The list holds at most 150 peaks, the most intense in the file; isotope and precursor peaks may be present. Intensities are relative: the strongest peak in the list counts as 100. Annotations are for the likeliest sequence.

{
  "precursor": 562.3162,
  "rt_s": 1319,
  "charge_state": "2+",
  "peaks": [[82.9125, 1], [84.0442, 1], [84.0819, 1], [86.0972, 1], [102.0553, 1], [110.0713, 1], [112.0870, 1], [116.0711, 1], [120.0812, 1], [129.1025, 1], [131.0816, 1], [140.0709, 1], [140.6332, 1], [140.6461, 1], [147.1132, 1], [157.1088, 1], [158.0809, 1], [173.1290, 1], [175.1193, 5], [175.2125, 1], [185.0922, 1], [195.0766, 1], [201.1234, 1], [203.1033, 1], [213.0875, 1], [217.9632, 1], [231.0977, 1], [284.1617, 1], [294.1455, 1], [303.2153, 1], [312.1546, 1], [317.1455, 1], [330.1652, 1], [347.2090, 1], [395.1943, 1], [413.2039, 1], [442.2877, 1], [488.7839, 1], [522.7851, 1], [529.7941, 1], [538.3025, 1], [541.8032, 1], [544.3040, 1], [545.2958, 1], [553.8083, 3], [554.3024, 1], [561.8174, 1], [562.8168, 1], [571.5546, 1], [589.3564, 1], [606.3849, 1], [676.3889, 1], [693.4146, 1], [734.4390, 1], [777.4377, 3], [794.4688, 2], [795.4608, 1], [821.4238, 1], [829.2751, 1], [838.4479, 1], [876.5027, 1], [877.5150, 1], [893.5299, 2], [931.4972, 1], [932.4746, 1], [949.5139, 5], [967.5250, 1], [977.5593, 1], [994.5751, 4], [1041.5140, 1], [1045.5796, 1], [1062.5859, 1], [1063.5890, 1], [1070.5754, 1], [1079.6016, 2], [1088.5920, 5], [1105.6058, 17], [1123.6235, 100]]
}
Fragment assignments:
mz,ion
175.12,y1 +R
303.22,y2 +K
606.38,y4 +FR
693.41,y5 +S
347.21,y5(2+)
794.47,y6 +T
893.53,y7 +V
994.58,y8 +T
231.10,b2 +ET
330.17,b3 +V
821.42,b7
949.51,b8 +K
157.11,y1-H2O
442.29,y3-NH3
589.36,y4-NH3
676.39,y5-NH3
777.44,y6-NH3
876.50,y7-NH3
977.56,y8-NH3
488.78,y8-H2O(2+)
213.09,b2-H2O
312.15,b3-H2O
413.20,b4-H2O
931.50,b8-H2O
932.47,b8-NH3
102.06,a1
203.10,a2
553.81,precursor-NH3(2+)
1123.62,precursor
84.04,imm E-H2O
84.08,imm K-NH3
112.09,imm R-NH3
120.08,imm F
Suggested sequence: ETVTSFRKR
P(correct): 0.99
Modified residues: none | Formula: C48H82N16O15 | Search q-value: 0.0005 | Species: Homo sapiens | Observed mass: 1122.618 Da | Stretches of unproven order: F6-R7

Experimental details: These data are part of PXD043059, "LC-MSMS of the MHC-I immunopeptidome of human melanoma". Taxon: Homo sapiens. Protease digestion: not performed. The experiment used orbitrap as its mass spectrometer.